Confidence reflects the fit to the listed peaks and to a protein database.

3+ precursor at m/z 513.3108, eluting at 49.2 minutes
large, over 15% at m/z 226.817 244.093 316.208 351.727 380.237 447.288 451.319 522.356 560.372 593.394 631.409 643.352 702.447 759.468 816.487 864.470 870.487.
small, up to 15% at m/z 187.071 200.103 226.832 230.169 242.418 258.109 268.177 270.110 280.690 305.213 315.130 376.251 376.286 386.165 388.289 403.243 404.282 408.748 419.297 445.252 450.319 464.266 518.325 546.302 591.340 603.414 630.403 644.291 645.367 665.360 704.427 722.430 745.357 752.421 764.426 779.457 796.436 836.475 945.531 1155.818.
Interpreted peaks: 451.319 -> y1, 522.356 -> y2, 593.394 -> y3, 722.430 -> y4, 779.457 -> y5, 836.475 -> y6, 376.251 -> b1, 447.288 -> b2, 560.372 -> b3, 631.409 -> b4, 702.447 -> b5, 759.468 -> b6, 816.487 -> b7, 945.531 -> b8, 704.427 -> y4-H2O, 445.252 -> y7-H2O^2, 419.297 -> a2, 603.414 -> a4, 187.071 -> internal-GE, 200.103 -> internal-AAG, 244.093 -> internal-GGE, 258.109 -> internal-GEA, 315.130 -> internal-AGGE, 305.213 -> cleaved tag
Top candidate: [+304.2071]-AALAAGGEAAK[+304.2071]
Reliability: 99%
Modifications: a TMTpro tag on the N-terminus and a TMTpro tag on K11
Molecular formula: C55[13C]14H118N14[15N]4O20
Calculated monoisotopic mass: 1536.9121 Da
Share of listed intensity explained: 64%
Cleavages seen: 10 of 10

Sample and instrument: Proteins were cut into peptides with trypsin. Tandem mass spectra were obtained on Orbitrap Fusion Lumos.